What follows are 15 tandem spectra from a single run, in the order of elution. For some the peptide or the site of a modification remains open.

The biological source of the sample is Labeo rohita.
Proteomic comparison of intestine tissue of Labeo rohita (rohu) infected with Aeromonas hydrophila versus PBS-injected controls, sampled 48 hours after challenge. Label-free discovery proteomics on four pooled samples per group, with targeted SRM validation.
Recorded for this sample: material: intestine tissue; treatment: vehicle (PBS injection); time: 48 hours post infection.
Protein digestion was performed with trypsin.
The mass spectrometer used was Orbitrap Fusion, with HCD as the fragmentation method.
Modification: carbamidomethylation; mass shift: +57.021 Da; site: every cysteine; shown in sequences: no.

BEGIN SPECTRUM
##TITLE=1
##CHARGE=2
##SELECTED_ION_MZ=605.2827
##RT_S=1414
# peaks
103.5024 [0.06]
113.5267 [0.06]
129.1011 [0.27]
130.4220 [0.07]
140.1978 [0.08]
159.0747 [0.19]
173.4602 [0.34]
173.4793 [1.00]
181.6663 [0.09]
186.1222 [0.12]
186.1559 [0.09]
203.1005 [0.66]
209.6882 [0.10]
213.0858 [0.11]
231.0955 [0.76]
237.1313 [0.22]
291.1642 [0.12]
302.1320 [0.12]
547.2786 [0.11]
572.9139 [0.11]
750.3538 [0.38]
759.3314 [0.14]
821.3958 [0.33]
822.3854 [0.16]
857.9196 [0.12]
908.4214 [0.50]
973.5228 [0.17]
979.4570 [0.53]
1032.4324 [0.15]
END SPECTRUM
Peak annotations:
129.10	y1-18
159.07	int AS
186.12	y2-18
203.10	a2
213.09	b2-18
231.10	b2
291.16	y3
302.13	b3
750.35	y8
821.40	y9
908.42	y10
979.46	y11
Likeliest peptide: TEASAGSSDLSGK (prob. 0.90)
From protein: Neuroblast differentiation-associated AHNAK isoform X1 (ROHU_014471, A0A498NSX2)

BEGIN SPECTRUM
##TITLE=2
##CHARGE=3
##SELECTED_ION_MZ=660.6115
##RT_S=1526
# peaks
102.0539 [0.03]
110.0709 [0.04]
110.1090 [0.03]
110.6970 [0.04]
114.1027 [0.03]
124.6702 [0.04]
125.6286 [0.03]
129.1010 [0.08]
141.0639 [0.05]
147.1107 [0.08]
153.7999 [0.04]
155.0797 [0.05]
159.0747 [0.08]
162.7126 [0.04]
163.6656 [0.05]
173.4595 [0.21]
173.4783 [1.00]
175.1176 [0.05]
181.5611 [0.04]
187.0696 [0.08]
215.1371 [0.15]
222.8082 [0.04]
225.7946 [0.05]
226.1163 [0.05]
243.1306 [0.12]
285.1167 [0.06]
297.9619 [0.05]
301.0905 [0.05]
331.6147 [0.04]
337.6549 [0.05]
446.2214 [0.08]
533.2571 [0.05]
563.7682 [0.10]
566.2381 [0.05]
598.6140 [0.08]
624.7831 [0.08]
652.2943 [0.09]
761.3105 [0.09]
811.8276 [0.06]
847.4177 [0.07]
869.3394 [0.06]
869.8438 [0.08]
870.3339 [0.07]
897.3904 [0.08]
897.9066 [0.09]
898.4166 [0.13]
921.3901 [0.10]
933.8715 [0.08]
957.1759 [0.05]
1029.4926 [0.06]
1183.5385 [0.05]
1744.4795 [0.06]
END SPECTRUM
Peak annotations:
102.05	Imm-E
129.10	y1-18
147.11	y1
215.14	a2
243.13	b2
446.22	y4
533.26	y5
761.31	y14^2
811.83	y15^2
847.42	y8
869.34	y16^2
869.84	y16^2+i
933.87	y17^2
Likeliest peptide: IEDTGEEDEDGEKSPSDK (prob. 0.90)

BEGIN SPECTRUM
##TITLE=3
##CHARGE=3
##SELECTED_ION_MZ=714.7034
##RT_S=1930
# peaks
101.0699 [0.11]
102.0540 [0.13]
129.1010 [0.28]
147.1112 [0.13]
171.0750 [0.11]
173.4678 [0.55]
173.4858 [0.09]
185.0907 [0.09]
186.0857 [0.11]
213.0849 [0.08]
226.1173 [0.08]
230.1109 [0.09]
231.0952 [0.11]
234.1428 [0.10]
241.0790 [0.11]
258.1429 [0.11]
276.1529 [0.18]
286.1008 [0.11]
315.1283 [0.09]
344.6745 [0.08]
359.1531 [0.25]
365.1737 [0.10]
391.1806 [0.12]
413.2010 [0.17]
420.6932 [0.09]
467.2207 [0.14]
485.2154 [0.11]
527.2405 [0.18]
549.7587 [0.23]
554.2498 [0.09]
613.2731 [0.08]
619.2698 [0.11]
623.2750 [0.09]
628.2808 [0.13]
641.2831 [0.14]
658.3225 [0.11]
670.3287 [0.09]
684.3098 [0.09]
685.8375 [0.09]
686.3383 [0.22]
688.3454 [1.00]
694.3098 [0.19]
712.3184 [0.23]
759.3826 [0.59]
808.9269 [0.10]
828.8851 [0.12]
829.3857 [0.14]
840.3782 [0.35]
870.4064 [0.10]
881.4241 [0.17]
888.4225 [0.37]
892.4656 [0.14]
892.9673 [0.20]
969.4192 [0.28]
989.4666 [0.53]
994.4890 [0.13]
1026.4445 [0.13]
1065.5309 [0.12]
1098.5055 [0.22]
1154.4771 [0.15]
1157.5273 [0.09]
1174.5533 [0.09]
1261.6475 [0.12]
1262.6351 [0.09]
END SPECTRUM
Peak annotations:
102.05	Imm-E
129.10	y1-18
147.11	y1
171.08	b3-18^2
226.12	b2-18
234.14	y2
359.15	b3
527.24	b5
881.42	b8
892.47	y18^2
892.97	y18^2+i
994.49	y10
1065.53	y11
1261.65	y13
Likeliest peptide: KDDPAPEKPVATTEASTVASK (prob. 0.90)
From protein: Calphotin-like isoform X1 (ROHU_010073, A0A498LYL1)

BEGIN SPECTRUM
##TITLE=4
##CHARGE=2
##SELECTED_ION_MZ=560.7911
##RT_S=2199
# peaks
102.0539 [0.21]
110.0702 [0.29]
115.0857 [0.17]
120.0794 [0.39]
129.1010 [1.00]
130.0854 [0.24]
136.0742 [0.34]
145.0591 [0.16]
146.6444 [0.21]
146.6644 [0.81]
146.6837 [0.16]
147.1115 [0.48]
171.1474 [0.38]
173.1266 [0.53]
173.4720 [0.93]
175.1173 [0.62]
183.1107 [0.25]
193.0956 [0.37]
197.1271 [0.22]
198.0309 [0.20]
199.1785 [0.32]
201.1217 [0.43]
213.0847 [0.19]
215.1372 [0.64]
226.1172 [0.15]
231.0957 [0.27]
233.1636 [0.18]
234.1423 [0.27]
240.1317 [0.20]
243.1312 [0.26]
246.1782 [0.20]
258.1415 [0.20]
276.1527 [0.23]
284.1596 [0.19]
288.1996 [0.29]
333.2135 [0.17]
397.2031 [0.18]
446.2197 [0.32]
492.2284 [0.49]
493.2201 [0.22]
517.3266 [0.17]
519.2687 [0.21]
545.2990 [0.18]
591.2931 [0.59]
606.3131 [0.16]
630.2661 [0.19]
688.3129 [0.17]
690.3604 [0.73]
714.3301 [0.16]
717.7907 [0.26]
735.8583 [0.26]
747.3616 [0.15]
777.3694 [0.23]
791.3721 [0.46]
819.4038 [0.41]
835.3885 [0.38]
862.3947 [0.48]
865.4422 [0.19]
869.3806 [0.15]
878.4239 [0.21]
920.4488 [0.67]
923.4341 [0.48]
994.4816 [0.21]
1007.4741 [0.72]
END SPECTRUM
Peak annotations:
102.05	Imm-E
129.10	y1-18
130.09	y1-17
147.11	y1
173.13	a2
183.11	b2-18
201.12	b2
258.14	y2-18
276.15	y2
284.16	b3-18
492.23	y4
591.29	y5
690.36	y6
819.40	y7
920.45	y8
1007.47	y9
Likeliest peptide: LSTEVVSEEK (prob. 0.99)

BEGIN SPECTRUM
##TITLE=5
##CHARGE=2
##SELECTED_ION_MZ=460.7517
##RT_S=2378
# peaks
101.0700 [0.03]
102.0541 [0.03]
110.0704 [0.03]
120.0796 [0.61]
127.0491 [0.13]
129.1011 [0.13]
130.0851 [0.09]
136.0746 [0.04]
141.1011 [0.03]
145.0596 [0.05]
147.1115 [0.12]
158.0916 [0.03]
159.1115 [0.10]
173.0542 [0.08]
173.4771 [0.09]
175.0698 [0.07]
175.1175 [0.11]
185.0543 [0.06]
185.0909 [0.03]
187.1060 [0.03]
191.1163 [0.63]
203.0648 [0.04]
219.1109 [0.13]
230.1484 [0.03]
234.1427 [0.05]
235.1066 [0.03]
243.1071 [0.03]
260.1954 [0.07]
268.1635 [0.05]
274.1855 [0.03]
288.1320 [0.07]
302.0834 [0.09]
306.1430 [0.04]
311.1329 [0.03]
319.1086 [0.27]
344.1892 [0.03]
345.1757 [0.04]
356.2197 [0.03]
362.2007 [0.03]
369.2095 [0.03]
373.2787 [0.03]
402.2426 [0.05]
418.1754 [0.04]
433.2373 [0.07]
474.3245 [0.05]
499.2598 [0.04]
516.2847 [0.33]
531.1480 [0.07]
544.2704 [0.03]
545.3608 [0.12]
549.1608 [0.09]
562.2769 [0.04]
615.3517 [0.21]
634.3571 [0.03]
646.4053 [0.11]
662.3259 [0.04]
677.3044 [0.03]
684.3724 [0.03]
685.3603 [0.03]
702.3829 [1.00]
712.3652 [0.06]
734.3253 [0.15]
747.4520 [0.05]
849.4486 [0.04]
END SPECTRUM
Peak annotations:
101.07	Imm-Q
120.08	Imm-F
158.09	y1-17
159.11	int SV-28
175.12	y1
187.11	int SV
191.12	a2
219.11	b2
235.11	int FS
243.11	int NQ
274.19	y2
288.13	b3-18
306.14	b3
402.24	y3
499.26	y4-17
516.28	y4
615.35	y5
684.37	y6-18
685.36	y6-17
702.38	y6
849.45	y7
Likeliest peptide: AFSVNQVR (prob. 0.99)
From protein: Type I cytoskeletal 47 kDa-like isoform X1 (ROHU_037179, A0A498M162)

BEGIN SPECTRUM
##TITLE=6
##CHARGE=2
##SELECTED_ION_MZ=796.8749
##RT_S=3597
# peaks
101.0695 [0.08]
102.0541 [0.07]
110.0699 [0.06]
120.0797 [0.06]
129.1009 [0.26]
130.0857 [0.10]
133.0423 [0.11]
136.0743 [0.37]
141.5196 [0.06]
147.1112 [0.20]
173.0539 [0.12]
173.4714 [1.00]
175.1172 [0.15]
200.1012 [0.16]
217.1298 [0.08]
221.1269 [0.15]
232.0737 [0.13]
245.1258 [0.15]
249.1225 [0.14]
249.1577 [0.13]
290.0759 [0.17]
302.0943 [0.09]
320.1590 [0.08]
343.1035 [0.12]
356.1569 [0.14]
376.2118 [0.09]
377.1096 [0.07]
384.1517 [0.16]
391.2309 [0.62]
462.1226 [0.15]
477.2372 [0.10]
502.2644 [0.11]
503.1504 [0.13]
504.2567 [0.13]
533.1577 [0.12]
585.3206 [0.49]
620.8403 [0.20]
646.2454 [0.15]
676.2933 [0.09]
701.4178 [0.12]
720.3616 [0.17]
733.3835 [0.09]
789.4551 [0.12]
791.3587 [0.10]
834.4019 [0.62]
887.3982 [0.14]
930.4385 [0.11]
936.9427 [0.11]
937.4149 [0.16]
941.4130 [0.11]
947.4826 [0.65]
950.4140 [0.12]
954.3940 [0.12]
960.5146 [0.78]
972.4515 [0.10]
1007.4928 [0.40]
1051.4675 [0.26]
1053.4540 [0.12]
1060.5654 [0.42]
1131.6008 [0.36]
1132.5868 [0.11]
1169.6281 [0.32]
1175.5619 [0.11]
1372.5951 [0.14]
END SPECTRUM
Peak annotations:
101.07	Imm-Q
102.05	Imm-E
120.08	Imm-F
129.10	y1-18
130.09	y1-17
133.04	Imm-C(cam)
147.11	y1
173.05	b2
302.09	b3
391.23	y3
462.12	b4
502.26	y4-17
533.16	b5
646.25	b6
720.36	y6
834.40	y7
947.48	y8
1060.57	y9
1131.60	y10
Likeliest peptide: GDECALINNSQPFK (prob. 0.99)

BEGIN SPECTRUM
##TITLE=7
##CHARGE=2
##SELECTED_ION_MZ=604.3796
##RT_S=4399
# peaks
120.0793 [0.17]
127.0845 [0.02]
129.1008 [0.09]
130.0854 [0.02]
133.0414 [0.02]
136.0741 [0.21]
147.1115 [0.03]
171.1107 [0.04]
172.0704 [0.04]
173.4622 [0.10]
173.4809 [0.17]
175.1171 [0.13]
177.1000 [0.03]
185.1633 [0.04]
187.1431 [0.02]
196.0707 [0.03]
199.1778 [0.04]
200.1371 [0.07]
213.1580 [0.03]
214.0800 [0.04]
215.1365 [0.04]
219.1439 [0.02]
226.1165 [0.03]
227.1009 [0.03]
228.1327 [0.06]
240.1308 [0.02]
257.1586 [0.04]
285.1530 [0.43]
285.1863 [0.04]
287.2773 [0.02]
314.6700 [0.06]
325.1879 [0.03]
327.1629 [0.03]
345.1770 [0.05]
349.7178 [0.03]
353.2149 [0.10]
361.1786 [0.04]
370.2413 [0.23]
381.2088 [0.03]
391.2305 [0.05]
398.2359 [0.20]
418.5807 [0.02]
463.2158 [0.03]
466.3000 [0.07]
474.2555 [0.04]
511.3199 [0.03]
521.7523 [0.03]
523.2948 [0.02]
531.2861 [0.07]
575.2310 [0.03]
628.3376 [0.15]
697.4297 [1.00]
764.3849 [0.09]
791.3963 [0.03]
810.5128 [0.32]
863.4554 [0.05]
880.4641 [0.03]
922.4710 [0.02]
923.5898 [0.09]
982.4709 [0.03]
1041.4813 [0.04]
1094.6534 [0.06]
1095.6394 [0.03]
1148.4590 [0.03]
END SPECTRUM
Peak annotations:
171.11	b2
172.07	int GN
175.12	y1
200.14	int NI-28
228.13	int NI
257.16	a3
285.15	b3
370.24	a4
381.21	b4-17
398.24	b4
511.32	b5
697.43	y6
810.51	y7
923.59	y8
1094.65	y10
Likeliest peptide: IGNIIPINVVR (prob. 0.99)

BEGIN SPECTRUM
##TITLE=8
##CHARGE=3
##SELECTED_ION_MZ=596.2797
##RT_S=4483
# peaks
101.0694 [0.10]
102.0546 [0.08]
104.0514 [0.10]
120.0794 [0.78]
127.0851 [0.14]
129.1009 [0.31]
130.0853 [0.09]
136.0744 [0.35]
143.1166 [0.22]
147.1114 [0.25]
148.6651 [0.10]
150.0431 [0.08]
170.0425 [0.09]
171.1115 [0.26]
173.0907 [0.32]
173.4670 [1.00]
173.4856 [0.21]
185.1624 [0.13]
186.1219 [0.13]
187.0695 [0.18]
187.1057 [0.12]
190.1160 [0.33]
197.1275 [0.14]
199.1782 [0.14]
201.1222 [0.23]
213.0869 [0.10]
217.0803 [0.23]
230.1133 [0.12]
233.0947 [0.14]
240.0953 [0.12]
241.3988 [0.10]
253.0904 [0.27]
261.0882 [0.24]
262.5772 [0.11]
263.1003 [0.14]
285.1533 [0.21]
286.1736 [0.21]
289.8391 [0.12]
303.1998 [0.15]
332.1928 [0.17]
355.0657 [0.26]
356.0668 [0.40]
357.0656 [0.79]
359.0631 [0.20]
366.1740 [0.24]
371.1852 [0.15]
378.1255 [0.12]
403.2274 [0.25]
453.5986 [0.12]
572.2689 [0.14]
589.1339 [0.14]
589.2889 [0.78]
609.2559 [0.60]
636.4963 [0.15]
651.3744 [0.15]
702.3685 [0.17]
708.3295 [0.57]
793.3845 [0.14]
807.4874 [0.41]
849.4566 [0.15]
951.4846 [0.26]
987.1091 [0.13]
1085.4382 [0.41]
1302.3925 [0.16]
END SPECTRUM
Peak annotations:
101.07	Imm-Q
102.05	Imm-E
120.08	Imm-F
129.10	y1-18
130.09	y1-17
147.11	y1
253.09	b2
332.19	y3
366.17	b3
378.13	int FDD
403.23	y4
572.27	y6-17
589.29	y6
609.26	b5
702.37	y7
708.33	b6
1085.44	b9
Likeliest peptide: DHLQDVFDDLGEAGQK (prob. 0.99)

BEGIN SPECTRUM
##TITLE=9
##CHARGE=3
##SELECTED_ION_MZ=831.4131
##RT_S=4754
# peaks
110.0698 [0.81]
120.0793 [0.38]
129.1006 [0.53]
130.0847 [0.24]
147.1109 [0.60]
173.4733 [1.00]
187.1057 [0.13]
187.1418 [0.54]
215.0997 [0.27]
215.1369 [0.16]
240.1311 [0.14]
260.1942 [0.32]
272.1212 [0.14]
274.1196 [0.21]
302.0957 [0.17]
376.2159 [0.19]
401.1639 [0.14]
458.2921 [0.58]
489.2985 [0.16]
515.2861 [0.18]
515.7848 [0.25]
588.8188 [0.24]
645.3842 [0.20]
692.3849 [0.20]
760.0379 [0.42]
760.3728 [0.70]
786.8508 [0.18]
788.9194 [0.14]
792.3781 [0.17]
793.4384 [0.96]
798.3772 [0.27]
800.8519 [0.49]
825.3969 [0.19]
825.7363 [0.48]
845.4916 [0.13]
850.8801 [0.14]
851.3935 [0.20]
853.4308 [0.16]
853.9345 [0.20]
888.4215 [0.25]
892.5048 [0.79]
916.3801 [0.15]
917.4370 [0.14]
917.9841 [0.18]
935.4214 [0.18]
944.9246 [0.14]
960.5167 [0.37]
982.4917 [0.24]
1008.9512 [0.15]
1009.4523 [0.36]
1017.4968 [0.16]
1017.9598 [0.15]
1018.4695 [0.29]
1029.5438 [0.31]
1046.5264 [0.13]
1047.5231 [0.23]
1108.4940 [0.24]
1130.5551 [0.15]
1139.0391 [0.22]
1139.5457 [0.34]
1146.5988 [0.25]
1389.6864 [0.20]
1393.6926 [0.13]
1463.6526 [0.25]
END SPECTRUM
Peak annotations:
110.07	Imm-H
120.08	Imm-F
129.10	y1-18
130.08	y1-17
147.11	y1
187.11	a2
187.14	int TL-28
215.10	b2
215.14	int TL
260.19	y2
272.12	b3
302.10	int DGE
401.16	b4
458.29	y4
515.29	y9^2
588.82	y10^2
692.38	y6
760.04	y20^3
760.37	y20^3+i
788.92	y14^2
793.44	y7
798.38	y21^3
800.85	b14^2
825.40	parent-18^3
825.74	parent-17^3
853.43	y15^2
853.93	y15^2+i
892.50	y8
916.38	b8
935.42	b17-18^2
1008.95	b18-18^2
1009.45	b18-17^2
1017.96	b18^2
1018.47	b18^2+i
1046.53	y18^2
1108.49	b20-17^2
1130.56	y20-18^2
1139.55	y20^2
1463.65	b13
Likeliest peptide: VDGEEEKELASEFHVTSFPTLK (prob. 0.99)
From protein: Protein disulfide-isomerase (H4Q32_005533, A0ABQ8N100)
Likely co-fragmented peptide: ICDQWDSLGVLTQK (2+, m/z 831.91): b2 274.12, y3 376.22, y4 489.30, y6 645.38, y10 1146.60, y12 1389.69

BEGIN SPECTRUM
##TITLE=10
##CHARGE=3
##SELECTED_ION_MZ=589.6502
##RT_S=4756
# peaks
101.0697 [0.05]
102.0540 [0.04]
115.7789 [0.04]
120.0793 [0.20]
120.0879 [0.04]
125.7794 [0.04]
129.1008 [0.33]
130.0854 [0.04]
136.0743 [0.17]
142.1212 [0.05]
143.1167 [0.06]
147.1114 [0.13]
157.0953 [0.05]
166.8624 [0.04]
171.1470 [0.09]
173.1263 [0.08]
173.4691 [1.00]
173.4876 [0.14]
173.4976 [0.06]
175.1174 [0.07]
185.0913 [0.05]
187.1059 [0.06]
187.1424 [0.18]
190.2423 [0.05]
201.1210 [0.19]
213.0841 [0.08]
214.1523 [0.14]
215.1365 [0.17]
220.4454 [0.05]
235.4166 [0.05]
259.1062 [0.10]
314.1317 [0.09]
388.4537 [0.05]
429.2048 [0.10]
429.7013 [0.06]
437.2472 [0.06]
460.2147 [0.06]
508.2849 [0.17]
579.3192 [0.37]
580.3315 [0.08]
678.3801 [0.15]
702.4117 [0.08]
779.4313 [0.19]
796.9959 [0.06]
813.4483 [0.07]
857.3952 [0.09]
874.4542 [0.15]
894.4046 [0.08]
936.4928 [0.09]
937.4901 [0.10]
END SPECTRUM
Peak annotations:
136.07	Imm-Y
175.12	y1
187.14	a2
215.14	b2
314.13	int TPD
437.25	y3
508.28	y4
579.32	y5
678.38	y6
779.43	y7
857.40	b8-18
Likeliest peptide: LTPDTPYSITVAAVYR (prob. 0.90)

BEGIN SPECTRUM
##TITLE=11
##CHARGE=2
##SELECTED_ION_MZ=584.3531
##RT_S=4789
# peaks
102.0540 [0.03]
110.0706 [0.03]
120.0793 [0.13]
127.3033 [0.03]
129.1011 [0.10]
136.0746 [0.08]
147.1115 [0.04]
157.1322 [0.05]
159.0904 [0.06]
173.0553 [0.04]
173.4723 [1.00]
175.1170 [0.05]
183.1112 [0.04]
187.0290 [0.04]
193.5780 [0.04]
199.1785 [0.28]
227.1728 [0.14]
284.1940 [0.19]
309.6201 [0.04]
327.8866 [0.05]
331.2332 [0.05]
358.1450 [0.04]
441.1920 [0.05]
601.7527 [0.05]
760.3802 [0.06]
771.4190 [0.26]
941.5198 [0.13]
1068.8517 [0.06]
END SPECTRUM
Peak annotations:
129.10	y1-18
147.11	y1
199.18	a2
227.17	b2
284.19	b3
331.23	y3
441.19	int IPDD
771.42	y7
941.52	y9
Likeliest peptide: IIGIPDDIIAK (prob. 0.99)
From protein: Gastrotropin-like protein (ROHU_003058, A0A498LG54)

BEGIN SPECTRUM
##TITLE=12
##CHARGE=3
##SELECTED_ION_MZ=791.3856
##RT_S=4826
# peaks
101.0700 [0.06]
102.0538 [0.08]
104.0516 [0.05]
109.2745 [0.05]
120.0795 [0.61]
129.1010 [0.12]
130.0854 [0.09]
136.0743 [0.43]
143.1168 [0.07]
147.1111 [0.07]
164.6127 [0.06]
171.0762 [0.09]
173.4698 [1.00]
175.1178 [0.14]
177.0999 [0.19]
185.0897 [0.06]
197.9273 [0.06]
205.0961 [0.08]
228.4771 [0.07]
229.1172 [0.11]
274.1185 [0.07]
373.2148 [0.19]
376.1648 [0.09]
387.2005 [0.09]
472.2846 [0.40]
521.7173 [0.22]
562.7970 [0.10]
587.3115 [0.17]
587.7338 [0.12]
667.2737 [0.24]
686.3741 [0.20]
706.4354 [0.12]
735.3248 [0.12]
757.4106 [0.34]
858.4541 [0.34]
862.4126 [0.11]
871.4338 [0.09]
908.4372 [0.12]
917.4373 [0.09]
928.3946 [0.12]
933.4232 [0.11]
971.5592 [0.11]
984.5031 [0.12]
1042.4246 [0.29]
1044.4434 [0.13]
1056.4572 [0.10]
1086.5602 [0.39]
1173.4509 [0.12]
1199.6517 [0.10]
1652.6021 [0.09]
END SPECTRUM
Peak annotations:
101.07	Imm-Q
104.05	Imm-M
120.08	Imm-F
175.12	y1
229.12	int ID
373.21	y3
472.28	y4
521.72	b9^2
587.31	y5
667.27	b6
686.37	y6
757.41	y7
858.45	y8
908.44	y16-18^2
917.44	y16^2
928.39	b8
971.56	y9
1042.42	b9
1086.56	y10
1173.45	b10
1199.65	y11
Likeliest peptide: DHTNAQFNNMIDLTAVDVPTR (prob. 0.99)

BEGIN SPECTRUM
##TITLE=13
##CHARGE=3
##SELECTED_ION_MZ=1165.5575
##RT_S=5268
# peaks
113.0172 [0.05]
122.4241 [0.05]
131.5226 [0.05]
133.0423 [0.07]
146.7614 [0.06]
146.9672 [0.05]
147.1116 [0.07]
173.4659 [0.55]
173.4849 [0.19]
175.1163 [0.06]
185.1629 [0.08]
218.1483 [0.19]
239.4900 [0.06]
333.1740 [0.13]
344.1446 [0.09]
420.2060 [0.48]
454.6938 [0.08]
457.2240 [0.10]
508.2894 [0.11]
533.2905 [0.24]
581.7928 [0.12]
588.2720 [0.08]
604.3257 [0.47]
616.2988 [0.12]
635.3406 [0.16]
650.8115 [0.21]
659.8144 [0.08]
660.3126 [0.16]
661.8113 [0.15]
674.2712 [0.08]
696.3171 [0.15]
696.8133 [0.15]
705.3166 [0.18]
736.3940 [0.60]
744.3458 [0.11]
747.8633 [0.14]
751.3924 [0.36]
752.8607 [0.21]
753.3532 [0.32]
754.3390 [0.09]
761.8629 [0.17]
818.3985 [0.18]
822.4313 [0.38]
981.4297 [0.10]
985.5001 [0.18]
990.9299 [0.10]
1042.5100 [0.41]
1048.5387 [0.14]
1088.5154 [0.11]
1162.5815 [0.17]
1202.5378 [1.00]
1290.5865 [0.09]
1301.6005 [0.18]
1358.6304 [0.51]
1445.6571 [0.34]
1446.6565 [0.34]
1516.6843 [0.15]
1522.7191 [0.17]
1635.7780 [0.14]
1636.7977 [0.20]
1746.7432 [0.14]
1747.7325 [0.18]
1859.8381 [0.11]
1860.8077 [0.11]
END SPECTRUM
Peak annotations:
133.04	Imm-C(cam)
147.11	y1
185.16	a2
218.15	y2
333.17	y3
344.14	int LDD
420.21	y4
457.22	int ILDD
533.29	y5
581.79	b11^2
604.33	y6
635.34	b6
661.81	b12^2
696.32	b13-18^2
696.81	b13-17^2
705.32	b13^2
736.39	b7
751.39	y7
752.86	b14-18^2
753.35	b14-17^2
761.86	b14^2
818.40	b15^2
822.43	y8
985.50	y9
1042.51	y10
1048.54	b10
1088.52	b21-18^2
1162.58	b11
1202.54	y11
1301.60	y12
1358.63	y13
1445.66	y14
1446.66	y14+i
1516.68	y15
1522.72	b14
1635.78	b15
1746.74	y17
1747.73	y17+i
1859.84	y18
Likeliest peptide: LVEGHVTPSQNCSLILDDASGVCGYAFALSDAK (prob. 0.99)

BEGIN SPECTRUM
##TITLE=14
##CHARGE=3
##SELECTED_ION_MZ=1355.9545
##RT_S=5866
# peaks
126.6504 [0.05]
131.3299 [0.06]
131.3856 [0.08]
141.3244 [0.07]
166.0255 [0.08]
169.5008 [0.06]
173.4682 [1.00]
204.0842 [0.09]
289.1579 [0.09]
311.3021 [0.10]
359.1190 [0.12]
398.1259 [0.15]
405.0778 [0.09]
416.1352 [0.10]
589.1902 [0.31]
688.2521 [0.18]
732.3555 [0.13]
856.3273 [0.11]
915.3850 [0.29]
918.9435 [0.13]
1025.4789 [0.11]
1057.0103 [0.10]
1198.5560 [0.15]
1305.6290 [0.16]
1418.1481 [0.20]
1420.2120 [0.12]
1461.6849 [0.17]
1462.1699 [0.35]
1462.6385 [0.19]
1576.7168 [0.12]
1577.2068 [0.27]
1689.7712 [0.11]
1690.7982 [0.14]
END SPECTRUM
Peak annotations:
289.16	y2
589.19	b6
688.25	b7
732.36	y11^2
915.39	b9
1025.48	y16^2
1418.15	y23^2
1461.68	y24^2
1689.77	y28^2
Likeliest peptide: [Acetyl]-MEGDGGVNLTQSPETLTEDDVCVIQDTWRPVYENR (prob. 0.60); anything else (prob. 0.40)

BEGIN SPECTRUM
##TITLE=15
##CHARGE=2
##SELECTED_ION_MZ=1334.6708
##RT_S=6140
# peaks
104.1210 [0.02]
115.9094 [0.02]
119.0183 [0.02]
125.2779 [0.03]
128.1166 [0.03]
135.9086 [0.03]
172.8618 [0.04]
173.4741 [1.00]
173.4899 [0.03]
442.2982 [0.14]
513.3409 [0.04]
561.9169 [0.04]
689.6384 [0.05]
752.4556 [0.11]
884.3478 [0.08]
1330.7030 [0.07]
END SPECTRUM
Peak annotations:
442.30	y4
513.34	y5
752.46	y8
884.35	b9
1330.70	y14
Likeliest peptide: [Gln->pyro-Glu]-QPSLSSDDALDILSGGFTEPAAAPVVK (prob. 0.60); anything else (prob. 0.40)